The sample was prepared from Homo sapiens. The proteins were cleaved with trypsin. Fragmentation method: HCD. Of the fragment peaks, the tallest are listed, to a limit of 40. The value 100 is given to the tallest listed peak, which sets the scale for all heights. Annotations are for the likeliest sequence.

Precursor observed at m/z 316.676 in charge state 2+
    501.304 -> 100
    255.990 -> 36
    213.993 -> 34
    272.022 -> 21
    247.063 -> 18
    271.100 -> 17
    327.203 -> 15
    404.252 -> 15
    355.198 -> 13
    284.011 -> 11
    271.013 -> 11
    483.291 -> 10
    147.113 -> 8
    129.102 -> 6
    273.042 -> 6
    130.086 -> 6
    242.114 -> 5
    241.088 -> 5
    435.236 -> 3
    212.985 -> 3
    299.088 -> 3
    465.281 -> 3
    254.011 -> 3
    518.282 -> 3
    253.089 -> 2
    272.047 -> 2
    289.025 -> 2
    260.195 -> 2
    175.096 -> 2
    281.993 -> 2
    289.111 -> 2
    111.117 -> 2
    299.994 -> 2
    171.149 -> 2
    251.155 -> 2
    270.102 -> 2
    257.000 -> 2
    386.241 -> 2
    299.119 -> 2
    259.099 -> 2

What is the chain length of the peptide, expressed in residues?
6 residues.

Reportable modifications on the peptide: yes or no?
No modifications to list.

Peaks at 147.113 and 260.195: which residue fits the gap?
Gap of 113.082 observed, consistent with residue mass 113.084 for leucine or isoleucine (L/I).

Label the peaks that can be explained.
147.11	y1
260.20	y2
404.25	y4
501.30	y5
251.16	y5^2
129.10	y1-18
130.09	y1-17
386.24	y4-18
483.29	y5-18
242.11	PSG internal
355.20	PSGI internal

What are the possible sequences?
MPSGIK, probability 95%

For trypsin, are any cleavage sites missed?
None present.

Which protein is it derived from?
Mediator of RNA polymerase II transcription subunit 8 (MED8, Q96G25), residues 250 to 255.